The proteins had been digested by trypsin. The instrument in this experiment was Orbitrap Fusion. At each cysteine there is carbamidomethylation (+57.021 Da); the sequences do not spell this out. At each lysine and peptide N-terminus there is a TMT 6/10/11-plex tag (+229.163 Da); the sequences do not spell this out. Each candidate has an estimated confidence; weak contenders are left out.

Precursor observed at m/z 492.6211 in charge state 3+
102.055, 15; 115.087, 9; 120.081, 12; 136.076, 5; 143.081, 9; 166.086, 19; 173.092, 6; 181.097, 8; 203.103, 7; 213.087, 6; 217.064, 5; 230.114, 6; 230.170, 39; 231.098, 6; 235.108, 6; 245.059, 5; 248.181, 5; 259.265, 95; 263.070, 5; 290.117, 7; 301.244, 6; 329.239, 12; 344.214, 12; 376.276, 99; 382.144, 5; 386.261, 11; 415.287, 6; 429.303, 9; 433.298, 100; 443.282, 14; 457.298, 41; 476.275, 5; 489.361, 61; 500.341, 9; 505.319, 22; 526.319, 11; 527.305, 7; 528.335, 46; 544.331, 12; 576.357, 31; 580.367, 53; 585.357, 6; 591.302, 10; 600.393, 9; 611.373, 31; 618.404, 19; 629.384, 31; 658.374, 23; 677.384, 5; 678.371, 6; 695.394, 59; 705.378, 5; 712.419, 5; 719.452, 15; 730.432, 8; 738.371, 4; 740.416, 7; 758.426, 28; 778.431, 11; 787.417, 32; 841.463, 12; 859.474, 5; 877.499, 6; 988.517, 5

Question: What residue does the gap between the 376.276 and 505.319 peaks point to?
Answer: With a residue mass of 129.043, glutamate (E) matches the gap of 129.043.

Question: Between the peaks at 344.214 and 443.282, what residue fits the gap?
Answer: A residue mass of 99.068, that of valine (V), matches the observed gap of 99.068.

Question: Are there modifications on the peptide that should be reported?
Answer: The answer is no.

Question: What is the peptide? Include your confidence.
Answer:
1. NVTNELAEK [0.99]

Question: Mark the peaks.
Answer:
  376.276 y1 +K
  505.319 y2 +E
  576.357 y3 +A
  344.214 b1 +N
  443.282 b2 +V
  544.331 b3 +T
  658.374 b4 +N
  787.417 b5 +E
  526.319 b3-H2O
  527.305 b3-NH3
  415.287 a2
  102.055 imm(E)
  230.170 tag ion
Likely interfering peptide: VGAATETELK (3+), giving b2 386.261, b3 457.298, y2 489.361, b4 528.335, y3 618.404, b5 629.384, y4 719.452, b6 758.426, b7 859.474, b8 988.517